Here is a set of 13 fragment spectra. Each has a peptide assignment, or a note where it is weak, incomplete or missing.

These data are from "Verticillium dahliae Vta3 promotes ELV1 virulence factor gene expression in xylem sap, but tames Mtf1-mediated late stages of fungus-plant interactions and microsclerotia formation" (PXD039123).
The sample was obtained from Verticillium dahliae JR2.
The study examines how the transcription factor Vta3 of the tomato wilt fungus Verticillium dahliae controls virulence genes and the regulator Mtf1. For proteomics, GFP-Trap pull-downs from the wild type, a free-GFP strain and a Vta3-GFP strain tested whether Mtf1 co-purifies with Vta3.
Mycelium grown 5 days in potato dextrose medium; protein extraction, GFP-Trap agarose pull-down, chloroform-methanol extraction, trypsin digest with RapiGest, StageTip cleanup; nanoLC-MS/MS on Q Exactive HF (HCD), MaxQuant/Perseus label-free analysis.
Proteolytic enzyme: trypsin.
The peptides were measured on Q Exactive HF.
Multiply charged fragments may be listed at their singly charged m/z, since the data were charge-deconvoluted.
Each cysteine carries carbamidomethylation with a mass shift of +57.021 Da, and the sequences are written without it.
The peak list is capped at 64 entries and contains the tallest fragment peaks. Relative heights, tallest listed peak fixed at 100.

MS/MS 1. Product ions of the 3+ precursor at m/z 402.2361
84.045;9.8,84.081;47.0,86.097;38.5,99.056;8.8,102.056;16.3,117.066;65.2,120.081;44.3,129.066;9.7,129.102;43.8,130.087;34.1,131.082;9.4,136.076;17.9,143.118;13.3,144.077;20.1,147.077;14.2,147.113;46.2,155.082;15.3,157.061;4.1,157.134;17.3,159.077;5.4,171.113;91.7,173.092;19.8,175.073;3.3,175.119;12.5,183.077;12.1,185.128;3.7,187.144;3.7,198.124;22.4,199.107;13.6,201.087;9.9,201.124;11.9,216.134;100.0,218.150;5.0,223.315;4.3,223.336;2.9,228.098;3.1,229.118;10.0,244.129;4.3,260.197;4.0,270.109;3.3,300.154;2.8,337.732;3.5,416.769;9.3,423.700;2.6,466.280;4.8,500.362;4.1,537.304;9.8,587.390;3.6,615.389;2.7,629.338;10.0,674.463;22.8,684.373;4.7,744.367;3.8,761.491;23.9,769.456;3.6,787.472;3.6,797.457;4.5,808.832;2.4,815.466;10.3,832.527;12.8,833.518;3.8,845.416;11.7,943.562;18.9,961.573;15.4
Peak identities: none made
Candidate peptides: not identified
Neutral mass: 1203.686 Da

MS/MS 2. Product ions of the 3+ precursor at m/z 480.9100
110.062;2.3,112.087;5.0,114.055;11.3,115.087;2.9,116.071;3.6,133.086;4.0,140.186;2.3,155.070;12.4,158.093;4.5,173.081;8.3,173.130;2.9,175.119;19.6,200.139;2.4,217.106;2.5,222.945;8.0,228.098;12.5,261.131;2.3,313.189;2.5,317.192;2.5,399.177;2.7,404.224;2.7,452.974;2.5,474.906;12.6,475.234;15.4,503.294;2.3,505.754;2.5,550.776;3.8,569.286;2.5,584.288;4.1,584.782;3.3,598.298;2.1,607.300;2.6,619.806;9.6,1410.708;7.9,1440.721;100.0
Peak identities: none made
Candidate peptides: none found
Neutral mass: 1439.708 Da

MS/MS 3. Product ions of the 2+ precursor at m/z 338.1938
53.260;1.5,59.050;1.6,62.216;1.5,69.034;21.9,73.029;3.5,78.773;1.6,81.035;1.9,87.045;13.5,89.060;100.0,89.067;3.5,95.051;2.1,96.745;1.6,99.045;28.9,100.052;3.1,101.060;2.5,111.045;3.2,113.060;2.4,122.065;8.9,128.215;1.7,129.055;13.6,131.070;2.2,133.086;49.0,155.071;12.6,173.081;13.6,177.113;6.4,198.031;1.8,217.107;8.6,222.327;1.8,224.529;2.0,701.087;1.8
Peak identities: none made
Candidate peptides: unidentified
Neutral mass: 674.373 Da

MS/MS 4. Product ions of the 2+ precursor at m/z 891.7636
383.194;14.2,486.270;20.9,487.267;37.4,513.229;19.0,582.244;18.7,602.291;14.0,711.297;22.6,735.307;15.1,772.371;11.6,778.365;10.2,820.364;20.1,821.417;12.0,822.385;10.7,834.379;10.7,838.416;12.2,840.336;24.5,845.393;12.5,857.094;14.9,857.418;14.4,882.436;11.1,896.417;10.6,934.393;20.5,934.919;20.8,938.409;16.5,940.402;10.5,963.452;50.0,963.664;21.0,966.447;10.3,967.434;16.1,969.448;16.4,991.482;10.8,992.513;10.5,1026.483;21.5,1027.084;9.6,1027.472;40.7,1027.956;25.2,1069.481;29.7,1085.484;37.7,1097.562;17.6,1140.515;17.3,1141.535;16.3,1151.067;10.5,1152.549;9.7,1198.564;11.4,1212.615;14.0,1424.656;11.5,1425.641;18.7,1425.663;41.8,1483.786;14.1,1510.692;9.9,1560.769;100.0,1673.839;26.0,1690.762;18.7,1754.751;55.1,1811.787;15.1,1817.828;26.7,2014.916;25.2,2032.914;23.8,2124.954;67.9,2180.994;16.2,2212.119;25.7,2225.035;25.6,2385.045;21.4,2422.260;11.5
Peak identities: none made
Candidate peptides: no peptide assigned
Neutral mass: 1781.513 Da

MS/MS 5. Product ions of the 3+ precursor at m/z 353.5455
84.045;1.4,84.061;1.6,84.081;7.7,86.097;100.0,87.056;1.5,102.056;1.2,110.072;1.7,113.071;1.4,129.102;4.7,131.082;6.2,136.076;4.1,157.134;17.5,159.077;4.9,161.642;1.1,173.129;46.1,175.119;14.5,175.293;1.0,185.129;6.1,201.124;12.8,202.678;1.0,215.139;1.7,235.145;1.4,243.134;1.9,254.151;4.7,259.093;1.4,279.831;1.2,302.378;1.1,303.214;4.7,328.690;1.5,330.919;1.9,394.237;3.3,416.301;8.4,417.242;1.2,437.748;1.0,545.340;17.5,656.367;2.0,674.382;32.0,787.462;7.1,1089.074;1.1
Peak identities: none made
Candidate peptides: none found
Neutral mass: 1057.615 Da

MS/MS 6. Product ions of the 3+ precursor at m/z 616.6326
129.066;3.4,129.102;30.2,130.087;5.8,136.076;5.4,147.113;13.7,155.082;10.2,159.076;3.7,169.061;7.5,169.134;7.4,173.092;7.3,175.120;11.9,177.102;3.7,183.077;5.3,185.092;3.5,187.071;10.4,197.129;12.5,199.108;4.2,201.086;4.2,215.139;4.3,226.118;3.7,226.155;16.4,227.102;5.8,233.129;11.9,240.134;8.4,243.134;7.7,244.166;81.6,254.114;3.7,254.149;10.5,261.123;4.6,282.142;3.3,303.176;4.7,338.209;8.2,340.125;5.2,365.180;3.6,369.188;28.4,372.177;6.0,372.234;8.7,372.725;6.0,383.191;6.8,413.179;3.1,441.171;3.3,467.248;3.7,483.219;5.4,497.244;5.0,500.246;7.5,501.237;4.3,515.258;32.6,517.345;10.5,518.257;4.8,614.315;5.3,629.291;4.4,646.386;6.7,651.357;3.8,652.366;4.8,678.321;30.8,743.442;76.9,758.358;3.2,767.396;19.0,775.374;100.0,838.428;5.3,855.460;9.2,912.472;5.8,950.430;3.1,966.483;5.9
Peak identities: none made
Candidate peptides: no reliable match
Neutral mass: 1846.876 Da

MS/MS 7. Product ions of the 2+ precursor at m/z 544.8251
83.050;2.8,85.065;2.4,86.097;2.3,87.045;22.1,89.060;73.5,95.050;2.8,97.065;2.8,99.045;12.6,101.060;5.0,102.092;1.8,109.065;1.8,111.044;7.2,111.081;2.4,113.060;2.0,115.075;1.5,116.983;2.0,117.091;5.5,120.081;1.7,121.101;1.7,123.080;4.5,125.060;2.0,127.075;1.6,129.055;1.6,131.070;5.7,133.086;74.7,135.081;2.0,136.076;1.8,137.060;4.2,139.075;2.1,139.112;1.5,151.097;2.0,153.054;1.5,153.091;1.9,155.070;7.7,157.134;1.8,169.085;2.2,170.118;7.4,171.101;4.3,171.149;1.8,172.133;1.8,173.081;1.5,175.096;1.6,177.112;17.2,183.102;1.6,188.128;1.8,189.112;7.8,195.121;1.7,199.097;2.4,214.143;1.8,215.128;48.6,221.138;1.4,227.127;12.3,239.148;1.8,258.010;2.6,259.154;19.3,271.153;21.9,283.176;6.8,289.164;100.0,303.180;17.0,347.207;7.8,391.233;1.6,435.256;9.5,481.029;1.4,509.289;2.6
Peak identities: none made
Candidate peptides: unassigned
Neutral mass: 1087.636 Da

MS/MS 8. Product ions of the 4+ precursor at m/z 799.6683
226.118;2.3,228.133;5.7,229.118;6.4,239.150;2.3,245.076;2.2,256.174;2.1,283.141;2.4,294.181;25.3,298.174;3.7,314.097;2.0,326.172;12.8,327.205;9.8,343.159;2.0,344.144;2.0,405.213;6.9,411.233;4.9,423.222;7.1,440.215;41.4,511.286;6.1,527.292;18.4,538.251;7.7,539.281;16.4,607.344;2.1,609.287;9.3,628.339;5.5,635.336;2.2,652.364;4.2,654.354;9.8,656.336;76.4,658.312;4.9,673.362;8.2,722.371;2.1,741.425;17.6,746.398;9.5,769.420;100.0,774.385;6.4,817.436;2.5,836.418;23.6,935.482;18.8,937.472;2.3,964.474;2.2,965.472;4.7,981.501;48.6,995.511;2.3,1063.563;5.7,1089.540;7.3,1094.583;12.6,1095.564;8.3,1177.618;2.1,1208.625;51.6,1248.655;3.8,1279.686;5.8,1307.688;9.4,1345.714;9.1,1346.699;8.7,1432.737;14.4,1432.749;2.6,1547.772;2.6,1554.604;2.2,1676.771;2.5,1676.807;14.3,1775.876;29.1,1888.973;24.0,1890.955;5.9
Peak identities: none made
Candidate peptides: none found
Neutral mass: 3194.644 Da

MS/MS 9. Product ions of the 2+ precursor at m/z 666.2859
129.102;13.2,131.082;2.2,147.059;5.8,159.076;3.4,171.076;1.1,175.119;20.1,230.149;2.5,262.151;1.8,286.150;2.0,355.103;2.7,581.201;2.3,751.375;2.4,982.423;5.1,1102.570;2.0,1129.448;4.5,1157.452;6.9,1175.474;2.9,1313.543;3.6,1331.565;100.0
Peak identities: none made
Candidate peptides: unknown
Neutral mass: 1330.557 Da

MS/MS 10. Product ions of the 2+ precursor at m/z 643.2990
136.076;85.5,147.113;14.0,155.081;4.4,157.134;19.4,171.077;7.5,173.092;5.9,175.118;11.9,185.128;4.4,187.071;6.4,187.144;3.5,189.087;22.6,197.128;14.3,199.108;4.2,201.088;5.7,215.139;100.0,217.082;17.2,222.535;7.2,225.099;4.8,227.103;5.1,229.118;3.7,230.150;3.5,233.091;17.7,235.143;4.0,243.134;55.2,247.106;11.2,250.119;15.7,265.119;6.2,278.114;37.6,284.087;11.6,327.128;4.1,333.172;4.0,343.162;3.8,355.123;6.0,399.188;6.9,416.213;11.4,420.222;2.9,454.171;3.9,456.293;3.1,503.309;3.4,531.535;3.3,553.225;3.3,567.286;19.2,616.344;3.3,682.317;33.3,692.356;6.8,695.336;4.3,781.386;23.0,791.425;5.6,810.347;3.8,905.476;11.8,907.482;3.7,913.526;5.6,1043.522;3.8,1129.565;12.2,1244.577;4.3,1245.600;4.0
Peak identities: none made
Candidate peptides: no peptide assigned
Neutral mass: 1284.583 Da

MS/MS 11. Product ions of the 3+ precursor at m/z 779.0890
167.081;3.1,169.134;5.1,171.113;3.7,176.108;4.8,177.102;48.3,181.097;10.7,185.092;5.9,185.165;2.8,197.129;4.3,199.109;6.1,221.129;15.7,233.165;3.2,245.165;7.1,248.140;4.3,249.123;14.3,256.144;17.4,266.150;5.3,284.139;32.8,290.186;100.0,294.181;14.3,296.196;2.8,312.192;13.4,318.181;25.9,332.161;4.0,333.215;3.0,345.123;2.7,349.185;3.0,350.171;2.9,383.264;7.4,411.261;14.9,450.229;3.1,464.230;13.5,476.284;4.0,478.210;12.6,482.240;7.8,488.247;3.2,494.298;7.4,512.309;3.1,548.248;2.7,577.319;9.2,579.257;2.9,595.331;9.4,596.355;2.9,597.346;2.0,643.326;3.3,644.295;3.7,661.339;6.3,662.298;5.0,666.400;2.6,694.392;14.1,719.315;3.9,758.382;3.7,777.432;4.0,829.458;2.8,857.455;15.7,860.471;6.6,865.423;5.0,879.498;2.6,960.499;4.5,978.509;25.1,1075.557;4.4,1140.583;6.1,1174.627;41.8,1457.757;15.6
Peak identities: none made
Candidate peptides: no reliable match
Neutral mass: 2334.245 Da

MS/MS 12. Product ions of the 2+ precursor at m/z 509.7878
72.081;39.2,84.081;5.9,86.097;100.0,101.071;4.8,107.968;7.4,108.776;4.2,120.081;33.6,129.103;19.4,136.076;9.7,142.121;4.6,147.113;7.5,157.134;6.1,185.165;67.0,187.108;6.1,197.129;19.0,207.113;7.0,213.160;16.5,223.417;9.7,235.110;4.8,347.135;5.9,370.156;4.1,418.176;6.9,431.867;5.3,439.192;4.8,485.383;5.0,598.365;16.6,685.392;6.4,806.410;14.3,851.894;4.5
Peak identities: none made
Candidate peptides: no reliable match
Neutral mass: 1017.561 Da

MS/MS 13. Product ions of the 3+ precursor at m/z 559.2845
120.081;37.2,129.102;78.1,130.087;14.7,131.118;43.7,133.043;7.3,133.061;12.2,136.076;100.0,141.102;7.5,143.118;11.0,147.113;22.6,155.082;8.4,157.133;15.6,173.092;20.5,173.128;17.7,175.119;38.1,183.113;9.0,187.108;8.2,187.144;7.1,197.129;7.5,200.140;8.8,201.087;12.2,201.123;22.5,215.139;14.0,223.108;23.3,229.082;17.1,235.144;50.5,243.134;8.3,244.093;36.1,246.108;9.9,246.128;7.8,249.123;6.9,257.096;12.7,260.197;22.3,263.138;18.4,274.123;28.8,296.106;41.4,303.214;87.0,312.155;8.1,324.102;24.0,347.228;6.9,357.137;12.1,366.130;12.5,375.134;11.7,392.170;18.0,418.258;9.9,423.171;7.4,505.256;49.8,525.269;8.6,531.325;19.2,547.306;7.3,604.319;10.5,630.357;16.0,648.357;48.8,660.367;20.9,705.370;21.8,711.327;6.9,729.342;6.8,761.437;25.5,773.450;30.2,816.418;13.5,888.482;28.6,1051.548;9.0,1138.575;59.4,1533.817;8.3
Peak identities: 175.12 is y1, 392.17 is y3, 505.26 is y4, 604.32 is y5, 705.37 is y6, 729.34 is b7, 525.27 is b5-H2O, 263.14 is b5-H2O 2+, 711.33 is b7-H2O, 133.04 is imm. C(cam)
Candidate peptides:
1. EGKEVADLETVICGR (strong)
Modifications: only the fixed ones | Bonds covered: 6 of 14 | Neutral mass: 1674.832 Da | Residues the ladder does not order: E1-D7, L8-E9, C13-G14